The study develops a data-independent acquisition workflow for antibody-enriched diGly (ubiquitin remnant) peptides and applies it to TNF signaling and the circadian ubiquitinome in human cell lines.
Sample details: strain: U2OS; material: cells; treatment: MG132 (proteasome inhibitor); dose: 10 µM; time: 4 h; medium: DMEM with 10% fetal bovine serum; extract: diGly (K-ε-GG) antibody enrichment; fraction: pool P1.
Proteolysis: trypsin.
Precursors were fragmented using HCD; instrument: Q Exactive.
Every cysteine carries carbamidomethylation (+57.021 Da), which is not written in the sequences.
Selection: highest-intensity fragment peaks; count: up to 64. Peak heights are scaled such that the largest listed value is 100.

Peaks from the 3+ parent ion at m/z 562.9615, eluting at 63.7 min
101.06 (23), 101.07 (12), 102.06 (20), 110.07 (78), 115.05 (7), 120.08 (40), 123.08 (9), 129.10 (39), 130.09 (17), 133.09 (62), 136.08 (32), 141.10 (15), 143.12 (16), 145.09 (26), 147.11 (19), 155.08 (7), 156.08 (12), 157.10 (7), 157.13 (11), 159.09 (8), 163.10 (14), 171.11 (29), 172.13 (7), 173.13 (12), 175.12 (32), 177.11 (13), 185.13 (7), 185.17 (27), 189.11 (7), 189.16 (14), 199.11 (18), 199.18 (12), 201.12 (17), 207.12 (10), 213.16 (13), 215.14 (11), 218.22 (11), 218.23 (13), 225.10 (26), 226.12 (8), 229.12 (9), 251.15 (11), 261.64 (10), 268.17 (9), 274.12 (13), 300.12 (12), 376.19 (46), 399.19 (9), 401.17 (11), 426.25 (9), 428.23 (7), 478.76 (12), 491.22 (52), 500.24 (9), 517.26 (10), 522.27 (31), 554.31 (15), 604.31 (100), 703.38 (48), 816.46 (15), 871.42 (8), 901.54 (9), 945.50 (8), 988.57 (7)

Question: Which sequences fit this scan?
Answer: TPSDVK(+114.04)ELVLDNSR 99%

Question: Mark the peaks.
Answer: 102.06: immonium E, 171.11: a2, 175.12: y1, 199.11: b2, 300.12: int PSD, 376.19: y3, 399.19: int PSDV, 401.17: b4, 491.22: y4, 500.24: b5, 604.31: y5, 703.38: y6, 816.46: y7, 871.42: b7, 945.50: y8